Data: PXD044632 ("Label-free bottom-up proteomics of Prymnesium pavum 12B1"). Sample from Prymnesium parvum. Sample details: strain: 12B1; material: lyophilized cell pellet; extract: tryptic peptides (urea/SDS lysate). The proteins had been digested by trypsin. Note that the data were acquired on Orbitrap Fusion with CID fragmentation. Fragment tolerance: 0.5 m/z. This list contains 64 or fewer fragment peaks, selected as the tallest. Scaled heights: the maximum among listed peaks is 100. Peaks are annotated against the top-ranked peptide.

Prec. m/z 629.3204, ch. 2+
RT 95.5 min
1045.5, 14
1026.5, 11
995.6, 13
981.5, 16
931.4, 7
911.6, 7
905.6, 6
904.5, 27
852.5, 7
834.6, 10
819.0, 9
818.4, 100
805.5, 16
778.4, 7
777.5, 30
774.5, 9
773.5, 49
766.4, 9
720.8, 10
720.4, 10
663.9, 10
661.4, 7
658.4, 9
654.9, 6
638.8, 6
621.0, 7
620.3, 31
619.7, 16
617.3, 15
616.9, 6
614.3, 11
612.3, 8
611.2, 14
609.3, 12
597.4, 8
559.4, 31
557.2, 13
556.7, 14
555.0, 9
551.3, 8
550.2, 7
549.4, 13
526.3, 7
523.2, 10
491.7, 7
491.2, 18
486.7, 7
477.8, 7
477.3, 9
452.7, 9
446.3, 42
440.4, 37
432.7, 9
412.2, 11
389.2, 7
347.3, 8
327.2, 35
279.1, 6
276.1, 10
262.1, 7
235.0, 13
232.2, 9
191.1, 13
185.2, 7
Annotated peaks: 232.2 = y2, 549.4 = y4, 818.4 = y7, 931.4 = y8, 1045.5 = y9, 523.2 = y9^2, 327.2 = b3, 440.4 = b4, 1026.5 = b9, 185.2 = a2, 620.3 = p-H2O^2
What it could be:
#1 VLNLPDGWMGR | near certain
Modified residues: none
Elemental formula: C56H88N16O15S
Calculated mass: 1256.6336 Da
Precursor mass error: -5.8 ppm
Matched intensity: 30%
Organism: Prymnesium parvum